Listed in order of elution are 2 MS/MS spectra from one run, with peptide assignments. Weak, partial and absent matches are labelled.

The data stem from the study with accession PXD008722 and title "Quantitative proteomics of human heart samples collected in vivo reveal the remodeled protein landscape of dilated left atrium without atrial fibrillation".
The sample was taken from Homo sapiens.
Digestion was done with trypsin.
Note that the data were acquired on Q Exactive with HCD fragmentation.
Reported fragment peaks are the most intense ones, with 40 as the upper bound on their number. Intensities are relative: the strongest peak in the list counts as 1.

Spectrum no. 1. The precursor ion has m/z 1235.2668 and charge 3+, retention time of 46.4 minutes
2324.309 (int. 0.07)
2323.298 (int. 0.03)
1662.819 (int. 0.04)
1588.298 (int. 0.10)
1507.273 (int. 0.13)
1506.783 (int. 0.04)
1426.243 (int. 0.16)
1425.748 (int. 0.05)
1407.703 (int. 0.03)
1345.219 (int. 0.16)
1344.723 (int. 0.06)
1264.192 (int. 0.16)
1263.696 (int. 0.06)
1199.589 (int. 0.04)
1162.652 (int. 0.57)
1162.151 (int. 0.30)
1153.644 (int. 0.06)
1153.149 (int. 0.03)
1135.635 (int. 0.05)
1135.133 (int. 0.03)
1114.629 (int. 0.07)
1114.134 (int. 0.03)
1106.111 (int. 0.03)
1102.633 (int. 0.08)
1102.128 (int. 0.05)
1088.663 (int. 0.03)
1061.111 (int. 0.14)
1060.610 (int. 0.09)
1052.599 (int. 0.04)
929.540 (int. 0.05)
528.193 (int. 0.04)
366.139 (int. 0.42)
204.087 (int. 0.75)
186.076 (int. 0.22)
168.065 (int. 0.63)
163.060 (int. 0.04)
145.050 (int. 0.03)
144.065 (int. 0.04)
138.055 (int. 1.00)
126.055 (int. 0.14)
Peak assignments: none made
Top candidate: no peptide assigned

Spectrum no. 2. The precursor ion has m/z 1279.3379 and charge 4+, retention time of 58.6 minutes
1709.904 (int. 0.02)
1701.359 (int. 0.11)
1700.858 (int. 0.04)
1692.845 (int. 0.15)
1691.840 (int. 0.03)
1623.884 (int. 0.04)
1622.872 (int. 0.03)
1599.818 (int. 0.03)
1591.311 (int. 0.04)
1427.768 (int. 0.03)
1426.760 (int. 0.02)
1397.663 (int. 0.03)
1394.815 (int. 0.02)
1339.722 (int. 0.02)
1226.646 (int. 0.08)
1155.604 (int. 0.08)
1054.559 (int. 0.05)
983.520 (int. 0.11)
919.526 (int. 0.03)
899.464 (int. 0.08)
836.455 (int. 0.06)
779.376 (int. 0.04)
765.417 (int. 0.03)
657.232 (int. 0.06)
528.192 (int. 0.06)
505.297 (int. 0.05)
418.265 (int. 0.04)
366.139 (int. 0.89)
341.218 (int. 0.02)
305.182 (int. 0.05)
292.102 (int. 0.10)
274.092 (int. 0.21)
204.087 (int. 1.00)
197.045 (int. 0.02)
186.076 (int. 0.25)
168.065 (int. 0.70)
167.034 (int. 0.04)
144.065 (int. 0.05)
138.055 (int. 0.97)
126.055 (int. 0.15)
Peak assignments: none made
Top candidate: unidentified